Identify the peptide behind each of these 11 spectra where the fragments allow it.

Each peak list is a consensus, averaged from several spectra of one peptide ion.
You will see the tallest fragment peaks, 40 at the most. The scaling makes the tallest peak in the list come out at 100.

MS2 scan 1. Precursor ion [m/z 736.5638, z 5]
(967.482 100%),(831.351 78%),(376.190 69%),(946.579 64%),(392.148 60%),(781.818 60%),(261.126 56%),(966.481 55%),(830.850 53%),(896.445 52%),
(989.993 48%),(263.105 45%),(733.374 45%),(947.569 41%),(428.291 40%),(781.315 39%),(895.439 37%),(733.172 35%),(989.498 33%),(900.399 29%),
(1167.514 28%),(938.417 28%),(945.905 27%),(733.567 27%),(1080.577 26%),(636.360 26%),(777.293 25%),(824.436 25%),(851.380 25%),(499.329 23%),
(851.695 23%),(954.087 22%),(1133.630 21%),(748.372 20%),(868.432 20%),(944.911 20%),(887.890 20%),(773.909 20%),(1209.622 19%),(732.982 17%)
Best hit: EFDLKHYMFHTKPEDLTDSERQEITAALWK (toss-up, 60%)
Matched peaks:
  392.148 b3
  732.982 prec-H2O⁵⁺
  733.172 prec-NH3⁵⁺
  733.374 prec-NH3⁵⁺ M+1
  733.567 prec-NH3⁵⁺ M+2
  773.909 y13²⁺
  824.436 y14²⁺

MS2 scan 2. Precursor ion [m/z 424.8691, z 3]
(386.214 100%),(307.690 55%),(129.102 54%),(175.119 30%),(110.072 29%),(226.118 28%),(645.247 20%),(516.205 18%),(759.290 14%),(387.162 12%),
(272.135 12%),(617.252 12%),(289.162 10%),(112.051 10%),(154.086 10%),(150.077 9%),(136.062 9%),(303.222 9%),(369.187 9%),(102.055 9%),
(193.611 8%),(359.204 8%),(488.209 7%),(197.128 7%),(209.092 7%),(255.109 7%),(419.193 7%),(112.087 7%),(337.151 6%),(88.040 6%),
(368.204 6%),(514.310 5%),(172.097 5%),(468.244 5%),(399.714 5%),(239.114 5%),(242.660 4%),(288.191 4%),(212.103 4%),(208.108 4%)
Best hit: DRDEENKPNR (near certain, 99%)
Intensity explained: 52% | Order taken from the database: D1-R2
Matched peaks:
  88.040 a1
  102.055 imm(E)
  112.087 imm(R-NH3)
  175.119 y1
  193.611 y3²⁺
  212.103 int(PN)
  255.109 b2-NH3
  272.135 b2
  289.162 y2
  368.204 y3-H2O
  369.187 y3-NH3
  386.214 y3
  387.162 b3
  419.193 prec-NH3³⁺
  488.209 a4
  514.310 y4
  516.205 b4
  617.252 a5
  645.247 b5
  759.290 b6

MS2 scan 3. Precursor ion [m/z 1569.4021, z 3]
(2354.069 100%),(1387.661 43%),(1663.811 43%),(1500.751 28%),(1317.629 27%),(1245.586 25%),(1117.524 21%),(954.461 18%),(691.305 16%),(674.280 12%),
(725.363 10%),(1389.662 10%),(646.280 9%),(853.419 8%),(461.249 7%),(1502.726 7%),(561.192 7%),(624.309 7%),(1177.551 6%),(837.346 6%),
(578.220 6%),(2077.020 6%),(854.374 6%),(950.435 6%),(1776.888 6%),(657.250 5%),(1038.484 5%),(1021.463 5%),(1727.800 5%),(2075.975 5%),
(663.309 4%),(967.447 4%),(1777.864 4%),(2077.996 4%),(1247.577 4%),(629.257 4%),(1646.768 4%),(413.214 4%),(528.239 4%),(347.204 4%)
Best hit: DQN[+0.9840]SPLYIGN[+0.9840]GDRAETYTGGLKYDANNIYLAAQYTQTYNATR (toss-up, 40%); or DQNSPLYIGN[+0.9840]GDRAETYTGGLKYDAN[+0.9840]NIYLAAQYTQTYNATR (long shot, 20%); or DQNSPLYIGN[+0.9840]GDRAETYTGGLKYDANN[+0.9840]IYLAAQYTQTYNATR (long shot, 10%); or DQN[+0.9840]SPLYIGNGDRAETYTGGLKYDAN[+0.9840]NIYLAAQYTQTYNATR (long shot, 5%)
The site of the modification is ambiguous.
Matched peaks (top candidate):
  347.204 y3
  413.214 int(ANNI)
  461.249 y4
  624.309 y5
  725.363 y6
  853.419 y7
  954.461 y8
  1117.524 y9
  1177.551 y20²⁺
  1245.586 y10
  1317.629 y23-H2O²⁺
  1387.661 y12
  1500.751 y13
  1646.768 y14-NH3
  1663.811 y14
  1776.888 y15
  1777.864 y15 M+1
  2354.069 y20

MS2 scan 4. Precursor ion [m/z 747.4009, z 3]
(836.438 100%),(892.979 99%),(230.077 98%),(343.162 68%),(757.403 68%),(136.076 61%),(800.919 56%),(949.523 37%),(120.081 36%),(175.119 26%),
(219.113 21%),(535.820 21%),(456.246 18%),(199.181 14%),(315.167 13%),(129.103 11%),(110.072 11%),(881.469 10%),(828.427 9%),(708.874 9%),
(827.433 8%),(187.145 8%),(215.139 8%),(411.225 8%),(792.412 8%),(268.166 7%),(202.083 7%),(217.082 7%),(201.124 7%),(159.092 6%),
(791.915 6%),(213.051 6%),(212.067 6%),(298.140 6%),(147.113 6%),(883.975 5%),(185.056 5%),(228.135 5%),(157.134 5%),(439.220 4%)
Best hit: DNLLLASPGSSDEALAEILRR (near certain, 99%)
Intensity explained: 74% | Order taken from the database: D1-N2, S10-D12, E13-R20
Matched peaks:
  175.119 y1
  202.083 a2
  212.067 b2-H2O
  213.051 b2-NH3
  228.135 int(NL)
  230.077 b2
  315.167 a3
  343.162 b3
  439.220 b4-NH3
  456.246 b4
  535.820 y9²⁺
  708.874 y13²⁺
  757.403 y14²⁺
  791.915 y15-H2O²⁺
  792.412 y15-NH3²⁺
  800.919 y15²⁺
  827.433 y16-H2O²⁺
  836.438 y16²⁺
  881.469 b9
  883.975 y17-H2O²⁺
  892.979 y17²⁺
  949.523 y18²⁺

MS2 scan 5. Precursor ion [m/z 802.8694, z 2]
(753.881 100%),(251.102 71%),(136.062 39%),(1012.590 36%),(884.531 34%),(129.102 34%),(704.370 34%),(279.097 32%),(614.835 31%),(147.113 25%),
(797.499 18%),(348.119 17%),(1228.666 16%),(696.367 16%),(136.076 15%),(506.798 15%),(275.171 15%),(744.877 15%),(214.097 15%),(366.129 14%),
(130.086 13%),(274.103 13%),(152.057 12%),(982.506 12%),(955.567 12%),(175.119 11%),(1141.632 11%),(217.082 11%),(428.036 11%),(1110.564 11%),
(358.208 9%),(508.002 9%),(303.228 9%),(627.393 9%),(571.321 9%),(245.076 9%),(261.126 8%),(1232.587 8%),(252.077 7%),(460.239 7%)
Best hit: DYSEGASGLLRT[+79.9663]GAK (near certain, 98%)
Intensity explained: 76% | Order taken from the database: D1-Y2, G5-A6, S7-T12, G13-A14
Matched peaks:
  129.102 y1-H2O
  130.086 y1-NH3
  136.076 imm(Y)
  147.113 y1
  217.082 int(SE)
  251.102 a2
  274.103 int(SEG)
  275.171 y3
  279.097 b2
  348.119 b3-H2O
  358.208 y4-H3PO4
  366.129 b3
  506.798 y11-H3PO4²⁺
  571.321 y12-H3PO4²⁺
  614.835 y13-H3PO4²⁺
  627.393 y6-H3PO4
  696.367 y14-H3PO4²⁺
  753.881 prec-H3PO4²⁺
  797.499 y8-H3PO4
  884.531 y9-H3PO4
  955.567 y10-H3PO4
  982.506 y9
  1012.590 y11-H3PO4
  1110.564 y11
  1141.632 y12-H3PO4
  1228.666 y13-H3PO4
  1232.587 b12-H3PO4

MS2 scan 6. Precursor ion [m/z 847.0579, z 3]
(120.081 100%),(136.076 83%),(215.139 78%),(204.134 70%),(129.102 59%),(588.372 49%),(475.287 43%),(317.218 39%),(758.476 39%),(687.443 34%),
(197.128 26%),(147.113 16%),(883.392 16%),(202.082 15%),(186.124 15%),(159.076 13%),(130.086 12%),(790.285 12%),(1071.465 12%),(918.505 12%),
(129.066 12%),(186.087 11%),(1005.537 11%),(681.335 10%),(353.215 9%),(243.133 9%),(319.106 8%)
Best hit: E[-18.0106]IGYVHSDM[+15.9949]GFDANSC[+57.0215]AVLSAIGK (very likely, 90%)
Intensity explained: 84% | Order taken from the database: E1-H6, S7-D8, M9-N14, S20-A21
Matched peaks:
  120.081 imm(F)
  129.102 y1-H2O
  130.086 y1-NH3
  136.076 imm(Y)
  147.113 y1
  159.076 int(SA)
  186.087 int(AN)
  186.124 y2-H2O
  197.128 a2
  202.082 int(NS)
  204.134 y2
  317.218 y3
  319.106 int(SC[+57.0215]A)
  475.287 y5
  588.372 y6
  681.335 b6
  687.443 y7
  758.476 y8
  883.392 b8
  918.505 y9
  1005.537 y10

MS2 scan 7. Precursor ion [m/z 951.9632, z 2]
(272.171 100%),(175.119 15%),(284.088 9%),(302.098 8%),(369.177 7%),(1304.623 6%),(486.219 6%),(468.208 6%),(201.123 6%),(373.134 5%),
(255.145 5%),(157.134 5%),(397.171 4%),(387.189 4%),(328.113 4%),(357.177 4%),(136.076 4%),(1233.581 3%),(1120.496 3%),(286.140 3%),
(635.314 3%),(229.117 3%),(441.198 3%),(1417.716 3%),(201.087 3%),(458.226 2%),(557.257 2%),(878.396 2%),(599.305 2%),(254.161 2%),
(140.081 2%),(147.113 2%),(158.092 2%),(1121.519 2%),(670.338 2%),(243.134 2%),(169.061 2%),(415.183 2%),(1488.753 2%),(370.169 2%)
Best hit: EGDIAIALNQQDFTDPR (near certain, 99%)
Intensity explained: 84% | Order taken from the database: E1-D3, N9-Q10, Q11-D12, F13-D15
Matched peaks:
  158.092 y1-NH3
  169.061 b2-H2O
  175.119 y1
  201.123 int(DI-CO)
  229.117 int(DI)
  254.161 y2-H2O
  255.145 y2-NH3
  272.171 y2
  284.088 b3-H2O
  286.140 int(GDI)
  302.098 b3
  357.177 int(GDIA)
  370.169 y3-NH3
  387.189 a4
  397.171 b4-H2O
  415.183 b4
  458.226 a5
  468.208 b5-H2O
  486.219 b5
  599.305 b6
  635.314 y5
  670.338 b7
  878.396 y7
  1120.496 y9
  1233.581 y10
  1304.623 y11
  1417.716 y12
  1488.753 y13

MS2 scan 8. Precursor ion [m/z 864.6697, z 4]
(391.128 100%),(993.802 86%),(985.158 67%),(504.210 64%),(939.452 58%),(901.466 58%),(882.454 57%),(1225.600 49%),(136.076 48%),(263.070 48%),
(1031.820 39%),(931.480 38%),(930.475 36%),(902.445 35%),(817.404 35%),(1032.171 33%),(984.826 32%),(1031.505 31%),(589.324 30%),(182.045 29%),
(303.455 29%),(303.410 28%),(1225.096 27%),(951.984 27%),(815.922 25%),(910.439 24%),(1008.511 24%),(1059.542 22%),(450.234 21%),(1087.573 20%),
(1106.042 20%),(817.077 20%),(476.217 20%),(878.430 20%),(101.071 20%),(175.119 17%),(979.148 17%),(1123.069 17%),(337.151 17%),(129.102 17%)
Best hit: DM[+15.9949]QLYSGPVGM[+15.9949]QTLSNAGKADATGVELEAKWR (very likely, 90%)
Intensity explained: 60% | Order taken from the database: D1-M2, P8-V9, G10-M11, Q12-T13, S15-A17, G18-T23, G24-V25, E26-W31
Matched peaks:
  101.071 imm(Q)
  136.076 imm(Y)
  175.119 y1
  263.070 b2
  391.128 b3
  476.217 a4
  504.210 b4
  815.922 y15²⁺
  817.077 y23³⁺
  817.404 y23³⁺ M+1
  882.454 y25³⁺
  901.466 y26³⁺
  930.475 y27³⁺
  931.480 y7
  951.984 y18²⁺
  984.826 y28³⁺
  985.158 y28³⁺ M+1
  1008.511 y19²⁺
  1087.573 y9
  1123.069 y21²⁺
  1225.096 y23²⁺
  1225.600 y23²⁺ M+1

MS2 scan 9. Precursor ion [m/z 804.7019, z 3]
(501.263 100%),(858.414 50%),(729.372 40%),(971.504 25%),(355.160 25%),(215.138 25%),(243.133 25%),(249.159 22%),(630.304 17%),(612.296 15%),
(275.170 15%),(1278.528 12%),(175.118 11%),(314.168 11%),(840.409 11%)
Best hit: ELAFEQMNN[+0.9840]AEYIEVEPEQK (toss-up, 45%); or ELAFEQMN[+0.9840]NAEYIEVEPEQK (toss-up, 45%)
The site of the modification is ambiguous.
Matched peaks (top candidate):
  215.138 a2
  243.133 b2
  275.170 y2
  314.168 b3
  355.160 int(PEQ)
  501.263 y4
  612.296 y5-H2O
  630.304 y5
  729.372 y6
  840.409 y7-H2O
  858.414 y7
  971.504 y8
  1278.528 b11

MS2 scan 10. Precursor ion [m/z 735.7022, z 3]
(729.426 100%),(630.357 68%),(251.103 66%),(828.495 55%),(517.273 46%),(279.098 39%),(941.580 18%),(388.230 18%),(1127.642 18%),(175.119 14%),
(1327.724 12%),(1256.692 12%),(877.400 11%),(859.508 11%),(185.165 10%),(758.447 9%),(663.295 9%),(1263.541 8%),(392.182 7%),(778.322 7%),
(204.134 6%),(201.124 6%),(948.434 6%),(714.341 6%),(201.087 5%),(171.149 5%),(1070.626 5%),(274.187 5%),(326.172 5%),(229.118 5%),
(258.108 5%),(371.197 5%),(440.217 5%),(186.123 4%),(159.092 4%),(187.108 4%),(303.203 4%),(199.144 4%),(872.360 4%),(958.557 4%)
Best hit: DYLDGVDVAEGELVVLEN[+0.9840]VR (very likely, 90%)
Intensity explained: 29% | Order taken from the database: D1-Y2, D4-V6, E10-E12, L13-N18
Matched peaks:
  175.119 y1
  251.103 a2
  258.108 int(AEG)
  274.187 y2
  279.098 b2
  371.197 int(GVDV)
  392.182 b3
  663.295 b6
  778.322 b7
  877.400 b8
  948.434 b9
  1263.541 b12

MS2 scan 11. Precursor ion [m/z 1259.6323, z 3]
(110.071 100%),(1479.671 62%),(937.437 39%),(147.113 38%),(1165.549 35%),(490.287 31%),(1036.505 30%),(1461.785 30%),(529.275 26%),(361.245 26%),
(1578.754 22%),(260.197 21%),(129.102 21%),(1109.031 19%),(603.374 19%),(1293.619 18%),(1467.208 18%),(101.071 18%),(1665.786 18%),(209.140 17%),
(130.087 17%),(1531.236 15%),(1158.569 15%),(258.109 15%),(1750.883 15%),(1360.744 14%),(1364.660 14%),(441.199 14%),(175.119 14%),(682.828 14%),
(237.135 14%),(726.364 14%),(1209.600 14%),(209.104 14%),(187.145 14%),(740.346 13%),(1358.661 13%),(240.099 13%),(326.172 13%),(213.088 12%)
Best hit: E[-18.0106]SLEQRPDVEQADVSITEAHVTGTASAEQLIETIK (near certain, 99%)
Intensity explained: 86% | Order taken from the database: E1-E4, Q5-D8, I16-H20, G23-E28
Matched peaks:
  101.071 imm(Q)
  110.071 imm(H)
  129.102 y1-H2O
  130.087 y1-NH3
  147.113 y1
  209.104 int(AH)
  213.088 int(PD)
  237.135 y4-NH3²⁺
  240.099 int(EQ-H2O)
  258.109 int(EQ)
  260.197 y2
  361.245 y3
  441.199 b4
  490.287 y4
  603.374 y5
  682.828 b12²⁺
  740.346 b13²⁺
  937.437 b8
  1036.505 b9
  1109.031 b20²⁺
  1158.569 b21²⁺
  1165.549 b10
  1293.619 b11
  1358.661 b26-NH3²⁺
  1360.744 y13
  1364.660 b12
  1461.785 y14
  1467.208 b28²⁺
  1479.671 b13
  1531.236 b29²⁺
  1578.754 b14
  1665.786 b15

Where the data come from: The sample was prepared from Escherichia coli. Dissociation method: HCD.